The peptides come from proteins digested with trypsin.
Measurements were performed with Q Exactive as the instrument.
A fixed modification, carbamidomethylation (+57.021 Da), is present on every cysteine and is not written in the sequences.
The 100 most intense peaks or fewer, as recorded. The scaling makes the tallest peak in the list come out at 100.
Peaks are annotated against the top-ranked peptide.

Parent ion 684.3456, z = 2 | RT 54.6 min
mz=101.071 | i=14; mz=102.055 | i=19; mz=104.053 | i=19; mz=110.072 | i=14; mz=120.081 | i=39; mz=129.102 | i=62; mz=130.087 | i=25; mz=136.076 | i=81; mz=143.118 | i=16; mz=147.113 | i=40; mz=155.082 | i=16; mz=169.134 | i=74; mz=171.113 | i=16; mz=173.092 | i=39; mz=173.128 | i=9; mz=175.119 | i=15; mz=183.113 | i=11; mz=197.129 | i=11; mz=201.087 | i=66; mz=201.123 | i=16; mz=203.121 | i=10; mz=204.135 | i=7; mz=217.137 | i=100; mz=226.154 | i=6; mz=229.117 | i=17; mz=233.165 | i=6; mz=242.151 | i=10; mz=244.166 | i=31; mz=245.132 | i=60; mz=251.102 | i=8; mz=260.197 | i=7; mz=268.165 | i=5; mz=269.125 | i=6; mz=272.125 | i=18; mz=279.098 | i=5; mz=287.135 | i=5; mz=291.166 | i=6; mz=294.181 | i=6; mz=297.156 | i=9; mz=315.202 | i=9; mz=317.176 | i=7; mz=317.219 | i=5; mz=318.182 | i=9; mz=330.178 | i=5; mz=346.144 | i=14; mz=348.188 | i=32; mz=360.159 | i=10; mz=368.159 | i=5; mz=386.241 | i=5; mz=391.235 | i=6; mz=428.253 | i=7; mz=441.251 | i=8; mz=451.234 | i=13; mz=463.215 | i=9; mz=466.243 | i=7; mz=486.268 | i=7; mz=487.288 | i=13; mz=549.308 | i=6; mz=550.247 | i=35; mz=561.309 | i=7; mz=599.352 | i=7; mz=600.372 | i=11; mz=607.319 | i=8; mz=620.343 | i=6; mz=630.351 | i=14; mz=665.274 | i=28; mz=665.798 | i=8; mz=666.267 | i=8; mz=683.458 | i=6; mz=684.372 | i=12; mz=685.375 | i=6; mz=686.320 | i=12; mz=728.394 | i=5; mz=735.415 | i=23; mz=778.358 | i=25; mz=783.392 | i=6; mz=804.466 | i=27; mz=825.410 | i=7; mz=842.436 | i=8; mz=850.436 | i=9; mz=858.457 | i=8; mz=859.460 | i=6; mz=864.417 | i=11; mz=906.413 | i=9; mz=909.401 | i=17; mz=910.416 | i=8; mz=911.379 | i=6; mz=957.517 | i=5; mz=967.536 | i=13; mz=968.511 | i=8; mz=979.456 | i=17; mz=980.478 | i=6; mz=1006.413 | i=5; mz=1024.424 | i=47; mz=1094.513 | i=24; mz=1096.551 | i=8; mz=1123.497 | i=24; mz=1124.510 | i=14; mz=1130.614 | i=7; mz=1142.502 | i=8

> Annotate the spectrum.
147.113,y1 +K
244.166,y2 +P
315.202,y3 +A
386.241,y4 +A
487.288,y5 +T
600.372,y6 +L
804.466,y8 +GF
967.536,y9 +Y
201.087,b2 +AE
272.125,b3 +A
129.102,y1-H2O
130.087,y1-NH3
226.154,y2-H2O
173.092,a2
318.182,int(GFL)
368.159,int(YGF)
102.055,immonium E
120.081,immonium F
136.076,immonium Y

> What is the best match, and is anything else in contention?
AEAEYGFLTAAPK
Est. probability: 99%

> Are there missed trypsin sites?
None present.

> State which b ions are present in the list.
b2 and b3.

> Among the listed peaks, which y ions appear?
y1, y2, y3, y4, y5, y6, y8 and y9.

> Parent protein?
Microtubule associated protein 1B (MAP1B, A0AC11CHJ8), residues 1055 to 1067 (other genes whose proteins hold it: 1).